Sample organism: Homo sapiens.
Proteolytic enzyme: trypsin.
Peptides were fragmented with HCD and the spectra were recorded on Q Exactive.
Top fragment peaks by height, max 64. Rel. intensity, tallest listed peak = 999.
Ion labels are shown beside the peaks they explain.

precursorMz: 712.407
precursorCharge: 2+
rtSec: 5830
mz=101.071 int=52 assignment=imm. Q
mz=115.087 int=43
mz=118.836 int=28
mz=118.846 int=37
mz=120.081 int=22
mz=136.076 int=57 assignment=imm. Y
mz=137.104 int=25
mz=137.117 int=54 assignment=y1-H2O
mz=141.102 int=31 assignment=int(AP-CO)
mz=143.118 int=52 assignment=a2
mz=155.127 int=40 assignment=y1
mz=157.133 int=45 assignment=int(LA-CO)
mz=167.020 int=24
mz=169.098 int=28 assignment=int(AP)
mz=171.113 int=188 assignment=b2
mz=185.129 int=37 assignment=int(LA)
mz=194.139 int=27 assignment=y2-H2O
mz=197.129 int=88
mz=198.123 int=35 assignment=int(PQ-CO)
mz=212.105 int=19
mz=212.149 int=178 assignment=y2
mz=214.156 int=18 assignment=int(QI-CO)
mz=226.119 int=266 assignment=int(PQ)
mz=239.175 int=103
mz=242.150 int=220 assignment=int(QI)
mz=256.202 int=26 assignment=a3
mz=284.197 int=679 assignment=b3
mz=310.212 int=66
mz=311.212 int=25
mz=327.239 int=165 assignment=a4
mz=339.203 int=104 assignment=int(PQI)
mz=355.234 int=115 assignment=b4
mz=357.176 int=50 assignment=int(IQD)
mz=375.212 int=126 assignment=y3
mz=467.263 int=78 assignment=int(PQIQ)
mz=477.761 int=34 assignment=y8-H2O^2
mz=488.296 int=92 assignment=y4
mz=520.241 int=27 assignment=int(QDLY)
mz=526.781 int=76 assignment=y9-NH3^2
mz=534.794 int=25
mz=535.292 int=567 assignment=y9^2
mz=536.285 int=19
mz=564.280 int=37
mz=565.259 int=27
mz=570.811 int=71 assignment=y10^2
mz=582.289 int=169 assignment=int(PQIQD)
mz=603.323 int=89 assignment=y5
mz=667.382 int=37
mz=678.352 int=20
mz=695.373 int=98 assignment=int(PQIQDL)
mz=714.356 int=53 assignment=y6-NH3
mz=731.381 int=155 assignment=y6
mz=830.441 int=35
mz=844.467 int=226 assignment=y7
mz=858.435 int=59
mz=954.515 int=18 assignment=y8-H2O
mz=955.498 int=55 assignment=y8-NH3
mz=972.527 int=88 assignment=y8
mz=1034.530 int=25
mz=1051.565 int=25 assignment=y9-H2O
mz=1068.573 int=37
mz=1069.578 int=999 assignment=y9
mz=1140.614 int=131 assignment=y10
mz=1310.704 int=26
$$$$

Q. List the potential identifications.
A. LGLAPQIQDLYGK[+8.0142] - 99%

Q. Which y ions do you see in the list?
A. y1, y2, y3, y4, y5, y6, y7, y8, y9 and y10.